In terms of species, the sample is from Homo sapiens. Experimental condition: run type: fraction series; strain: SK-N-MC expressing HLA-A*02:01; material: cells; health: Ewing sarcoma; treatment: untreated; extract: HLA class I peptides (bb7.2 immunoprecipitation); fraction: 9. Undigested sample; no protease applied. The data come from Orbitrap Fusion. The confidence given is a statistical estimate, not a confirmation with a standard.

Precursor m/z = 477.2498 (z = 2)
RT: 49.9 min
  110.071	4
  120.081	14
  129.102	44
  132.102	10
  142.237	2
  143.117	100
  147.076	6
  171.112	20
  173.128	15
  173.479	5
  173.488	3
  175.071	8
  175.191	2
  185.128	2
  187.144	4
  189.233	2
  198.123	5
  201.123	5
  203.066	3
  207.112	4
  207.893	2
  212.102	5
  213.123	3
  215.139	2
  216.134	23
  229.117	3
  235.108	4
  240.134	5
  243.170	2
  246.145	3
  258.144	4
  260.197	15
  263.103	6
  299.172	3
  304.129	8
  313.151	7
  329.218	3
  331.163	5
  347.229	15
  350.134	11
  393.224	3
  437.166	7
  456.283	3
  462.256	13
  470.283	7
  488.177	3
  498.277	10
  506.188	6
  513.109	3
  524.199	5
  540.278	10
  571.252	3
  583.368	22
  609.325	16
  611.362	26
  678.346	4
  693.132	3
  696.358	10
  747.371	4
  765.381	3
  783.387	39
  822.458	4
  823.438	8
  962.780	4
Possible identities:
* GLSSFDSKL 0.99
Elemental formula: C42H68N10O15
Monoisotopic mass: 952.4866 Da
Precursor mass error: -1.6 ppm
Matched intensity: 64%
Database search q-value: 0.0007
Neutral mass: 952.485 Da
Residues the ladder does not order: G1-L2
Labelled peaks:
  110.071	4 ?
  120.081	14 imm. F
  129.102	44 ?
  132.102	10 y1
  142.237	2 ?
  143.117	100 a2
  147.076	6 internal-SS-CO
  171.112	20 b2
  173.128	15 internal-LS-CO
  173.479	5 ?
  173.488	3 ?
  175.071	8 internal-SS
  175.191	2 ?
  185.128	2 ?
  187.144	4 ?
  189.233	2 ?
  198.123	5 internal-SK-H2O
  201.123	5 internal-LS
  203.066	3 internal-DS
  207.112	4 internal-SF-CO
  207.893	2 ?
  212.102	5 ?
  213.123	3 ?
  215.139	2 ?
  216.134	23 internal-SK
  229.117	3 ?
  235.108	4 internal-SF
  240.134	5 b3-H2O
  243.170	2 y2-NH3
  246.145	3 ?
  258.144	4 b3
  260.197	15 y2
  263.103	6 internal-FD
  299.172	3 ?
  304.129	8 ?
  313.151	7 internal-DSK-H2O
  329.218	3 y3-H2O
  331.163	5 internal-DSK
  347.229	15 y3
  350.134	11 internal-SFD
  393.224	3 ?
  437.166	7 internal-SSFD
  456.283	3 ?
  462.256	13 y4
  470.283	7 ?
  488.177	3 ?
  498.277	10 ?
  506.188	6 ?
  513.109	3 ?
  524.199	5 ?
  540.278	10 ?
  571.252	3 ?
  583.368	22 ?
  609.325	16 y5
  611.362	26 ?
  678.346	4 y6-H2O
  693.132	3 ?
  696.358	10 y6
  747.371	4 ?
  765.381	3 y7-H2O
  783.387	39 y7
  822.458	4 ?
  823.438	8 ?
  962.780	4 ?